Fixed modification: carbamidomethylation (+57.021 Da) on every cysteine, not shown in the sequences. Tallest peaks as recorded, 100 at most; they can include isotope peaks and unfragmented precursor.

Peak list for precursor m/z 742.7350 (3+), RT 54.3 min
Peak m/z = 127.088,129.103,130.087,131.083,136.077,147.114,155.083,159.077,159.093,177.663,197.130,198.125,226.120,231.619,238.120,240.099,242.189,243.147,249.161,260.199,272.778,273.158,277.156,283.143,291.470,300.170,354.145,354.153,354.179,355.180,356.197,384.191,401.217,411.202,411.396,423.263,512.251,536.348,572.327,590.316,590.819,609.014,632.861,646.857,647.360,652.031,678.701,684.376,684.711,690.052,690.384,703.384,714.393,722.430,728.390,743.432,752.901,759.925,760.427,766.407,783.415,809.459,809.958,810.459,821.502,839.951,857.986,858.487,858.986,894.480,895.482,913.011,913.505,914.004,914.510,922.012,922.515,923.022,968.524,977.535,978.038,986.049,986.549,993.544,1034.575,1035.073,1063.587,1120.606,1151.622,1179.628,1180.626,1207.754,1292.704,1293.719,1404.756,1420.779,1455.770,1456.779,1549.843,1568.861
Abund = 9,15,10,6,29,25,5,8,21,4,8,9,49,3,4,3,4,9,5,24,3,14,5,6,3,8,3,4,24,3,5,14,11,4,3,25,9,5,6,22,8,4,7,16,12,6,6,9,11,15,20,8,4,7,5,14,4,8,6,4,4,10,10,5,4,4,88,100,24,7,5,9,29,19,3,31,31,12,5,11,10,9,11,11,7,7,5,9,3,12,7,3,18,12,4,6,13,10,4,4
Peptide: TGPQQPVIERPSDVWLYLK
Est. probability: 0.99
Mods: none
Cleavages seen: 14 of 18
Source protein: Zinc finger protein Xfin-like (LOC113502147, A0A7E5WG01)
Residues: 57-75
Protein's organism: Trichoplusia ni
Measured neutral mass: 2225.183 Da
Residues whose order the peaks leave open: T1-G2, E9-R10, P11-D13
What each peak is: 127.09 -> internal GP-CO | 129.10 -> y1-H2O | 130.09 -> y1-NH3 | 131.08 -> a2 | 136.08 -> immonium Y | 147.11 -> y1 | 155.08 -> internal GP | 159.08 -> b2 | 159.09 -> immonium W | 197.13 -> internal PV | 198.13 -> internal PQ-CO | 226.12 -> internal PQ | 238.12 -> b3-H2O | 242.19 -> y2-H2O | 249.16 -> internal LY-CO | 260.20 -> y2 | 277.16 -> internal LY | 283.14 -> internal GPQ | 354.18 -> internal PQQ | 355.18 -> internal PQQ M+1 | 356.20 -> a4 | 384.19 -> b4 | 411.20 -> internal GPQQ | 423.26 -> y3 | 512.25 -> b5 | 536.35 -> y4 | 690.05 -> y17 3+ | 690.38 -> y17 3+ M+1 | 703.38 -> y11 2+ | 722.43 -> y5 | 752.90 -> b14 2+ | 759.93 -> y12 2+ | 760.43 -> y12 2+ M+1 | 809.46 -> y13 2+ | 809.96 -> y13 2+ M+1 | 810.46 -> y13 2+ M+2 | 821.50 -> y6 | 857.99 -> y14 2+ | 858.49 -> y14 2+ M+1 | 858.99 -> y14 2+ M+2 | 913.01 -> y15-H2O 2+ | 913.51 -> y15-NH3 2+ | 914.00 -> y15-NH3 2+ M+1 | 914.51 -> y15-NH3 2+ M+2 | 922.01 -> y15 2+ | 922.52 -> y15 2+ M+1 | 923.02 -> y15 2+ M+2 | 977.54 -> y16-NH3 2+ | 978.04 -> y16-NH3 2+ M+1 | 986.05 -> y16 2+ | 986.55 -> y16 2+ M+1 | 1034.58 -> y17 2+ | 1035.07 -> y17 2+ M+1 | 1120.61 -> y9

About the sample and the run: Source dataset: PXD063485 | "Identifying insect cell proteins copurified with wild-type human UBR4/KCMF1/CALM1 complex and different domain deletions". Taxonomy: Trichoplusia ni. The sample: strain: High Five cells; material: purified recombinant human UBR4/KCMF1/CALM1 complex with copurified insect proteins; extract: HisTrap affinity and size-exclusion purification. Proteolysis was carried out with trypsin. Measured on Orbitrap Exploris 480 (HCD).